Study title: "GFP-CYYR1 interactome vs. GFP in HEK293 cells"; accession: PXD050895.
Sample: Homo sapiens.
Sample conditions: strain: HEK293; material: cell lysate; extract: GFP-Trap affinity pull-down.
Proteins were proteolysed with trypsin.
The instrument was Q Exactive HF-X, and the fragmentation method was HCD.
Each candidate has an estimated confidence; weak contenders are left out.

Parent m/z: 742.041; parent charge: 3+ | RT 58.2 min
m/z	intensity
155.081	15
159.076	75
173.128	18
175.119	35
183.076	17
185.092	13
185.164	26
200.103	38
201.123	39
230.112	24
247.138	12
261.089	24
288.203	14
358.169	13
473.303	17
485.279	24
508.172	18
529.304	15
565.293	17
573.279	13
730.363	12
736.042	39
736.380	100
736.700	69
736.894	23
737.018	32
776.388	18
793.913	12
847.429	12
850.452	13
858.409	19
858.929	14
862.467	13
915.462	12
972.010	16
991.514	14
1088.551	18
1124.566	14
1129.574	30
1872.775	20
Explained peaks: [(175.12, "y1"), (862.47, "y8"), (991.51, "y9"), (1088.55, "y10"), (793.91, "y14++"), (850.45, "y15++"), (508.17, "b5-NH3"), (736.04, "precursor-H2O+++"), (736.38, "precursor-H2O+++ isotope")]
Call: QDSGHLDLRNPEAALSPTFR [very likely, 90%]
Modified residues: none | Matched intensity: 27% | Source protein: N(6)-adenosine-methyltransferase catalytic subunit METTL3 (METTL3, Q86U44) | Protein's organism: Homo sapiens | Order taken from the database: Q1-H5, D7-N10, A13-F19